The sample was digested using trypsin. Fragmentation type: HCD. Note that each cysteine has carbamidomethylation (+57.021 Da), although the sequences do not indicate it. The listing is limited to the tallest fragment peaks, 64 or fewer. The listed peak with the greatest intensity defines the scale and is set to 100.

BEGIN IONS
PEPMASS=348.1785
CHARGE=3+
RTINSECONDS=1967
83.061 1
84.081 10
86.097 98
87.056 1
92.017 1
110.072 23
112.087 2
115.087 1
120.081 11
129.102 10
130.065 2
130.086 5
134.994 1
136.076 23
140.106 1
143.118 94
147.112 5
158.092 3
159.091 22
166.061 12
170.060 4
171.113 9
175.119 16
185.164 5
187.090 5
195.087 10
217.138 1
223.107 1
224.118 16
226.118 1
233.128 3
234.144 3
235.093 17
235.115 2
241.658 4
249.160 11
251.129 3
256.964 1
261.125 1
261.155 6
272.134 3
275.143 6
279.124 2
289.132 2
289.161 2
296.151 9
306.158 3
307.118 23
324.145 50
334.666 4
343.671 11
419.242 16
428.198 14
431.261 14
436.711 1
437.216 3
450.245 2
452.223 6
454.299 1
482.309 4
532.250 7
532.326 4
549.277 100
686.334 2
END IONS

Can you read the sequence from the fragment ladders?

The precursor at m/z 348.1785, charge 3+, has a neutral mass of 1041.514 Da.

y ladder (C-terminus first), start = water + proton (19.018):
y1 175.119: +156.101 = R
y2 289.161: +114.042 = N
y3 452.223: +163.062 = Y
y4 549.277: +97.054 = P
y5 686.334: +137.057 = H
Last y ion to whole peptide (MH+): 356.19 = a gap (residues unknown)

Result: [356.19]HPYNR, incomplete where a mass is shown.

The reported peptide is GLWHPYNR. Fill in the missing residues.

Gap 356.19 -> GLW (356.185)
Its calculated mass is 1041.514 Da, and the precursor gives 1041.514.

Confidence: high, 99%
What each peak is:
549.277,y4
86.097,L/I immonium
143.118,a2
324.145,int. WH
110.072,H immonium
136.076,Y immonium
159.091,W immonium
175.119,y1
428.198,y6-NH3++
343.671,y5++
171.113,b2
296.151,b5++
532.250,y4-NH3
275.143,y4++
452.223,y3
233.128,int. PY-CO
272.134,y2-NH3
158.092,y1-NH3
112.087,R-NH3 immonium
289.161,y2
686.334,y5
261.125,int. PY
87.056,N immonium
436.711,y6++